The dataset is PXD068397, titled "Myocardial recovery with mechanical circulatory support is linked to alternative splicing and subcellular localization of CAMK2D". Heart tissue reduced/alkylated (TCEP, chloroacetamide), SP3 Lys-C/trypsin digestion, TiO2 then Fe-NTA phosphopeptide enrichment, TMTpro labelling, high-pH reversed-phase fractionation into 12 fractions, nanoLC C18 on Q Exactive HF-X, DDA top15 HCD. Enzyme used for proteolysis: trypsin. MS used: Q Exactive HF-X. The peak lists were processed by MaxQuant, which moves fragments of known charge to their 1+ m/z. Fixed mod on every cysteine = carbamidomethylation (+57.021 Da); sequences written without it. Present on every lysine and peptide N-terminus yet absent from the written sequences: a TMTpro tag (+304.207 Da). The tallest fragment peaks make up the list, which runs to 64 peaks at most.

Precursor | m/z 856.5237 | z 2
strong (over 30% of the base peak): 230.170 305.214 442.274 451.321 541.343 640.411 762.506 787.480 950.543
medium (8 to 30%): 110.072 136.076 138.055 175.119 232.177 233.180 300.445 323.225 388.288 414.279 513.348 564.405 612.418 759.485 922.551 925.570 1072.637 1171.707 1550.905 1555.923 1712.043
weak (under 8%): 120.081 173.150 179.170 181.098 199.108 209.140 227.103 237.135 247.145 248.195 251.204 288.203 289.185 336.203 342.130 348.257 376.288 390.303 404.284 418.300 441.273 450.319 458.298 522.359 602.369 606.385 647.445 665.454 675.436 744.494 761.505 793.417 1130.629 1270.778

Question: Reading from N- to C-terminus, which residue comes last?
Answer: Lysine, i.e. K.

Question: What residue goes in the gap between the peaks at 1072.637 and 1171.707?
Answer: Subtraction gives 99.070, which matches the residue mass of valine (V) (99.068).

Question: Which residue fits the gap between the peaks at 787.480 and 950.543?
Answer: The gap is 163.063, which matches tyrosine (Y), residue mass 163.063.

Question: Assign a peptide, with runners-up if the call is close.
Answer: HVVFYPTLK
Confidence: near certain, 99%

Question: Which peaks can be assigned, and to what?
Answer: 442.274 (b1); 762.506 (y4); 541.343 (b2); 640.411 (b3); 787.480 (b4); 451.321 (y1); 950.543 (b5); 305.214 (intact tag); 414.279 (a1); 925.570 (y5); 1712.043 (precursor); 564.405 (y2); 110.072 (imm(H)); 1072.637 (y6); 513.348 (a2); 922.551 (a5); 1171.707 (y7); 759.485 (a4); 612.418 (a3); 136.076 (imm(Y)); 120.081 (imm(F)); 665.454 (y3); 744.494 (y4-18); 199.108 (int PT); 181.098 (int PT-18); 1130.629 (b7-18); 247.145 (int VF); 1270.778 (y8); 647.445 (y3-18)

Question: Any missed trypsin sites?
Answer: Missed cleavages: none.

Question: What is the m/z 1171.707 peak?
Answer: m/z 1171.707 corresponds to y7, i.e. the last 7 residues (VFYPTLK), charge 1+.

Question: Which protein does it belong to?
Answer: Chitinase domain-containing protein 1 (CHID1, Q9BWS9), residues 353 to 361.